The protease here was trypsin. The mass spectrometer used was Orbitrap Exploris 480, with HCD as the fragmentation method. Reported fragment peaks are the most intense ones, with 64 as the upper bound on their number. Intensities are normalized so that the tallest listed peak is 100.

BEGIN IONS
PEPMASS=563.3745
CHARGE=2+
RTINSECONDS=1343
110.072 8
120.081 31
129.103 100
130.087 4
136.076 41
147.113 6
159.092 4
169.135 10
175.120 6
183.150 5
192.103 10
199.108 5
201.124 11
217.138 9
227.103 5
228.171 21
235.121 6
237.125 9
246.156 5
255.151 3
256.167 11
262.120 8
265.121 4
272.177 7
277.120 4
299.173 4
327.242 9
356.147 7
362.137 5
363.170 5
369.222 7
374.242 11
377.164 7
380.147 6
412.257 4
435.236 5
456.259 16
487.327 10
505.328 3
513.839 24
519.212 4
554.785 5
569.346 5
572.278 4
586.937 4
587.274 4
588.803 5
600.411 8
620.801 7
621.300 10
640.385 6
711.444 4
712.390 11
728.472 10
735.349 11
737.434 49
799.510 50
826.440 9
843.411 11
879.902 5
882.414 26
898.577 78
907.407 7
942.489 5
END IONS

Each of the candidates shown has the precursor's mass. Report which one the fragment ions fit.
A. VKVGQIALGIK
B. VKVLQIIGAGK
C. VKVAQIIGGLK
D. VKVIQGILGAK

Option C. The number of matched b and y ions is 6 for A, 6 for B, 10 for C and 6 for D.

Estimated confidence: 99%
Annotated peaks:
147.113,y1
374.242,y4
487.327,y5
600.411,y6
728.472,y7
799.510,y8
898.577,y9
513.839,y10^2
228.171,b2
327.242,b3
129.103,y1-18
130.087,y1-17
711.444,y7-17
505.328,y10-17^2
299.173,int VAQ
412.257,int VAQI
Likely co-fragmented peptide: GGFEPALPSPR (2+), giving y1 175.120, b3 262.120, y4 456.259, y5 569.346, y6 640.385, y7 737.434